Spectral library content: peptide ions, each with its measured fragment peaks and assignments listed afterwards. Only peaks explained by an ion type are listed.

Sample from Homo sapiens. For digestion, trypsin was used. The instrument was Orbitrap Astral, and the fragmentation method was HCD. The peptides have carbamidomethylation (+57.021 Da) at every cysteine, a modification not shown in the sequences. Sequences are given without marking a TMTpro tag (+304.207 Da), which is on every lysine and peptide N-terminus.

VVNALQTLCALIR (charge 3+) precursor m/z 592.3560
<pre>
175.119 ... 8 y1
345.156 ... 13 int LCA
404.283 ... 51 b1
472.320 ... 14 y4
503.351 ... 27 b2
617.395 ... 100 b3
632.353 ... 20 y5
688.427 ... 43 b4
745.432 ... 8 y6
801.510 ... 43 b5
846.486 ... 15 y7
957.519 ... 11 y8-NH3
</pre>
Probability: 0.99

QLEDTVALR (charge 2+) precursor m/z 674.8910
<pre>
112.086 ... 12 R-NH3 immonium
158.092 ... 21 y1-NH3
175.119 ... 62 y1
305.215 ... 12 cleaved tag
342.214 ... 10 y3-NH3
359.238 ... 8 y3
433.274 ... 27 b1
458.308 ... 15 y4
546.355 ... 8 b2
559.356 ... 100 y5
785.418 ... 9 y7-H2O
790.427 ... 21 b4
803.422 ... 14 y7
873.468 ... 10 b5-H2O
891.478 ... 8 b5
916.503 ... 18 y8
1061.581 ... 31 b7
</pre>
Probability: 0.99

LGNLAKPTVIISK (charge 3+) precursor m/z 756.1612
<pre>
280.167 ... 6 int PTV-H2O
298.175 ... 13 int PTV
305.214 ... 42 cleaved tag
390.303 ... 16 a1
411.261 ... 9 int PTVI
418.297 ... 44 b1
451.320 ... 24 y1
475.320 ... 10 b2
504.346 ... 7 int AK
538.351 ... 83 y2
589.368 ... 51 b3
603.396 ... 100 b6 2+
617.431 ... 5 int LAK
651.437 ... 51 y3
674.453 ... 10 a4
693.444 ... 7 b8-H2O 2+
702.446 ... 70 b4
731.470 ... 5 int NLAK
742.973 ... 6 b9-H2O 2+
747.498 ... 8 y8 2+
750.482 ... 6 parent-NH3 3+
751.979 ... 32 b9 2+
764.521 ... 35 y4
773.484 ... 36 b5
783.015 ... 6 y9 2+
808.523 ... 25 b10 2+
863.586 ... 18 y5
865.061 ... 12 b11 2+
925.092 ... 16 y12 2+
964.637 ... 6 y6
1043.675 ... 7 y7-H2O
1044.658 ... 20 y7-NH3
1061.690 ... 74 y7
1205.791 ... 18 b6
</pre>
Probability: 0.99

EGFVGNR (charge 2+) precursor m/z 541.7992
<pre>
112.087 ... 29 R-NH3 immonium
120.081 ... 13 F immonium
158.092 ... 24 y1-NH3
175.119 ... 93 y1
271.139 ... 5 int VGN
272.135 ... 25 y2-NH3
289.161 ... 9 y2
304.166 ... 7 int GFV
329.156 ... 24 y3-NH3
346.182 ... 19 y3
406.261 ... 8 a1
428.227 ... 16 y4-NH3
434.256 ... 21 b1
445.251 ... 10 y4
491.278 ... 21 b2
532.793 ... 12 parent-H2O 2+
533.286 ... 13 parent-NH3 2+
592.317 ... 8 y5
610.354 ... 26 a3
632.313 ... 15 y6-NH3
638.347 ... 77 b3
649.341 ... 100 y6
709.420 ... 11 a4
737.416 ... 24 b4
794.434 ... 17 b5
</pre>
Probability: 0.99